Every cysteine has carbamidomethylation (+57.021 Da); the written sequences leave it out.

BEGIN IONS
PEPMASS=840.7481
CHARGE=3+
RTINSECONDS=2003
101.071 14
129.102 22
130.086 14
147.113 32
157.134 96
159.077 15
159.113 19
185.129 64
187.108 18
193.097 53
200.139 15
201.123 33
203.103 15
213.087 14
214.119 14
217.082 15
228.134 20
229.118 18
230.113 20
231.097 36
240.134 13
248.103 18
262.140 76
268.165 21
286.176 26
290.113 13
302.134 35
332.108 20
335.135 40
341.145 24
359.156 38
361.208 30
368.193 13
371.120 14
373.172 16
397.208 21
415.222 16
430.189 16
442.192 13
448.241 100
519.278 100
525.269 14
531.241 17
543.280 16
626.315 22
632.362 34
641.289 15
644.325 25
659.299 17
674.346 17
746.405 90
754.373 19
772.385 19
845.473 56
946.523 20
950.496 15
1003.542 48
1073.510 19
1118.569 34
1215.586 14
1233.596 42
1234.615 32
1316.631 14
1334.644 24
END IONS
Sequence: AITEQTGASVDLTDDGTVNIASVDK
Confidence in the match: 0.99
Mods: none; Chemical formula: C104H174N28O44; Precursor mass error: -0.6 ppm; Share of listed intensity explained: 83%; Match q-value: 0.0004; Order not shown by the fragments: A1-I2, G7-A8, S9-D11
Peak identities: 448.241 = y4, 519.278 = y5, 157.134 = a2, 746.405 = y7, 262.140 = y2, 185.129 = b2, 845.473 = y8, 1003.542 = y10, 1233.596 = y12, 359.156 = internal-TEQ, 231.097 = internal-TE, 302.134 = internal-SVD, 632.362 = y6, 1118.569 = y11, 201.123 = internal-TV, 147.113 = y1, 361.208 = y3, 286.176 = b3, 644.325 = b6, 1334.644 = y13, 341.145 = internal-TEQ-H2O, 626.315 = b6-H2O, 129.102 = y1-H2O, 268.165 = b3-H2O, 397.208 = b4-H2O, 228.134 = internal-NI, 230.113 = internal-QT, 332.108 = internal-TDD, 946.523 = y9, 159.113 = internal-SV-CO, 772.385 = b8, 1073.510 = b11, 754.373 = b8-H2O, 229.118 = internal-DL, 187.108 = internal-SV, 415.222 = b4, 373.172 = internal-ASVD, 543.280 = b5, 217.082 = internal-TD, 200.139 = internal-NI-CO, 159.077 = internal-TG, 203.103 = internal-TE-CO, 525.269 = b5-H2O, 1215.586 = y12-H2O, 130.086 = y1-NH3, 213.087 = internal-TE-H2O, 214.119 = internal-VN, 1316.631 = y13-H2O, 101.071 = immonium Q

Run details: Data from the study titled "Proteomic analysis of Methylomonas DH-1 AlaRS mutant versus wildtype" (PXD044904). Sample from Methylomonas sp. Digestion enzyme: trypsin. The measurements used Q Exactive Plus as the mass spectrometer and HCD for fragmentation.